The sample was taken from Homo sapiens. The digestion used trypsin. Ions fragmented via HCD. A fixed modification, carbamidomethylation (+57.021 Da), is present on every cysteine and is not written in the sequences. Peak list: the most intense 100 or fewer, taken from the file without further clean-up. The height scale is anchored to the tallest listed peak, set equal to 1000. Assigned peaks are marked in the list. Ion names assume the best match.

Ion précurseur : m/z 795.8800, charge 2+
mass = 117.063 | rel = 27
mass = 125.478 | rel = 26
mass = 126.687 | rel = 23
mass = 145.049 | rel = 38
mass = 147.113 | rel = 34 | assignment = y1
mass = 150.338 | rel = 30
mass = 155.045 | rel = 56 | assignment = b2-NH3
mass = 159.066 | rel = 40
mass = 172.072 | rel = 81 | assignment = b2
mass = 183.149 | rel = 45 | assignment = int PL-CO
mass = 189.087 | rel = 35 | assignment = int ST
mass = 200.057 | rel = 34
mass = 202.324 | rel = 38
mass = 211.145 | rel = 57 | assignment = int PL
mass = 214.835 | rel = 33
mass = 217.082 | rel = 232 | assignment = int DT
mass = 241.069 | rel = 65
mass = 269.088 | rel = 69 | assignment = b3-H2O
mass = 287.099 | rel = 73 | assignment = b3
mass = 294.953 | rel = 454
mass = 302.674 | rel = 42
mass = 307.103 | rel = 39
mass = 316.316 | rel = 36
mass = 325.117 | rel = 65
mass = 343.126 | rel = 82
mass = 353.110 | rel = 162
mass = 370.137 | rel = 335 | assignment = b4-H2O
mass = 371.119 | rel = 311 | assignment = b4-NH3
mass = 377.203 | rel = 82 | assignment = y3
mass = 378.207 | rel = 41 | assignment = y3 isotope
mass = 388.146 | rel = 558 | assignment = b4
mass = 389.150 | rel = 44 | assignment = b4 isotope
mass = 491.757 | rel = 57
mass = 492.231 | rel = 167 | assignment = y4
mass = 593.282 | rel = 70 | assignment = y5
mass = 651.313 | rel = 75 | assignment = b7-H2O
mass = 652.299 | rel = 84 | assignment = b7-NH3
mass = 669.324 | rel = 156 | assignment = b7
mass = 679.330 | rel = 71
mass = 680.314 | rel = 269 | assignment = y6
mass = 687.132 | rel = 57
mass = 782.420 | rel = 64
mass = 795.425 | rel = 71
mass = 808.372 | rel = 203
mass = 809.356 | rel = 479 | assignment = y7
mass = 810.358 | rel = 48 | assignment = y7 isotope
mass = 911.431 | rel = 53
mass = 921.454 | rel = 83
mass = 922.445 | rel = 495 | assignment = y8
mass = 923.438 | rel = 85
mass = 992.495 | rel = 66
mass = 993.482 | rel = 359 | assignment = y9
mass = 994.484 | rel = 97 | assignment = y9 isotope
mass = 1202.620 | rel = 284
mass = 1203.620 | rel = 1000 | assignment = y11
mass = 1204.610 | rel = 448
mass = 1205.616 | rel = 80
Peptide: GNDTPLALESTN(+0.98)TEK, probability 0.99
Calculated mass: 1589.7421 Da | Precursor mass error: +2.1 ppm | Cleavages seen: 11 of 14 | Taxon: Homo sapiens | Measured neutral mass: 1589.745 Da | Stretches of unproven order: G1-N2, P5-L6, T13-E14